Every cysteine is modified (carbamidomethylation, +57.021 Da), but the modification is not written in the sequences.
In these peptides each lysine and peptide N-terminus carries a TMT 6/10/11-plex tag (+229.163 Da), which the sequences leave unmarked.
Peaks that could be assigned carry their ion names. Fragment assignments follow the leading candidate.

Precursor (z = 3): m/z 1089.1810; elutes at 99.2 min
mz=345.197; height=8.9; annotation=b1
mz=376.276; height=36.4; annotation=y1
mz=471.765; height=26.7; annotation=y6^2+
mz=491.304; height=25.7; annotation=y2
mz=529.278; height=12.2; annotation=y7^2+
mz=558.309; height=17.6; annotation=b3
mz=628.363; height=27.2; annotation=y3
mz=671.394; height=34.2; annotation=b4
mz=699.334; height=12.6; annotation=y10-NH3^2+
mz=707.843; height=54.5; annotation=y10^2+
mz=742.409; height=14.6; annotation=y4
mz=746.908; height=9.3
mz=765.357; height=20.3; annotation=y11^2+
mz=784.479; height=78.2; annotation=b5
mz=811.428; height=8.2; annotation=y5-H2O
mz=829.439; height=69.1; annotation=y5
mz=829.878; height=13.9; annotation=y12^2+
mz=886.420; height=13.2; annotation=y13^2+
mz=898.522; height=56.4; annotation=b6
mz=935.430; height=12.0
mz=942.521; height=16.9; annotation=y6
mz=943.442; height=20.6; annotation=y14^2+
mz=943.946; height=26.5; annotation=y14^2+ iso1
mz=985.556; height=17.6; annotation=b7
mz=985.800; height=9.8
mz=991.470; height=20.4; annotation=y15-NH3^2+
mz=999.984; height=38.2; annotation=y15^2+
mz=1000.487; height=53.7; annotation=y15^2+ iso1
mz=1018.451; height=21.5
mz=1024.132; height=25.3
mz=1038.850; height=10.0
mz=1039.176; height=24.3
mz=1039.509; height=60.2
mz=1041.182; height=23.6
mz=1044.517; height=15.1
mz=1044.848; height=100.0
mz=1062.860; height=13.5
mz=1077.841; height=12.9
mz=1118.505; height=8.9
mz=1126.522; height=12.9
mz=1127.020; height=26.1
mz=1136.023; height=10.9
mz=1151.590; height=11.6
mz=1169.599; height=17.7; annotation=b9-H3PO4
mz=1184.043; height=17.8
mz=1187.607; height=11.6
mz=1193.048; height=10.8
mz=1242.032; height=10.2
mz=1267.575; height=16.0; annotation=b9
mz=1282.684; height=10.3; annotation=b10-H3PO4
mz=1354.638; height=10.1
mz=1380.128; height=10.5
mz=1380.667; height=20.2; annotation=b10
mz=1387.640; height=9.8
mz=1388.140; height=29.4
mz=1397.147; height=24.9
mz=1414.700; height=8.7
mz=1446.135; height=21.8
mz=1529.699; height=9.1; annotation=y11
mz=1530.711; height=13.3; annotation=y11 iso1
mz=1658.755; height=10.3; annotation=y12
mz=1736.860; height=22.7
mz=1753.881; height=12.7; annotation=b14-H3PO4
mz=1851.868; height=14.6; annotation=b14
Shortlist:
1) DVNLINSS(ph)DINLEDNNEDISNHDK - 90%
2) DVNLINS(ph)SDINLEDNNEDISNHDK - 10%
Modified residues: phosphorylation on S8; Elemental formula: C126[13C]8H216N35[15N]2O55P; Monoisotopic mass: 3264.5189 Da; Share of listed intensity explained: 59%; Cleavages seen: 19 of 23; Protein match: Uncharacterized protein (PF3D7_0807600, C0H4S8); Protein positions: 414-437

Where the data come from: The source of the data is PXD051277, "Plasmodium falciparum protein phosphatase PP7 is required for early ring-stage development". The sample under study is from Plasmodium falciparum 3D7. Sample conditions: strain: 3D7 DiCre PP7-HA:loxP; material: schizonts (saponin-lysed parasite pellet); medium: RPMI 1640 with Albumax II in human erythrocytes; extract: SMOAC phosphopeptide enrichment, basic reversed-phase fractionation; tmt channels: vehicle (DMSO) vs rapamycin-induced PP7 disruption, 5 each; fraction: fraction 4. Proteolysis: trypsin. Acquisition: CID on Orbitrap Eclipse.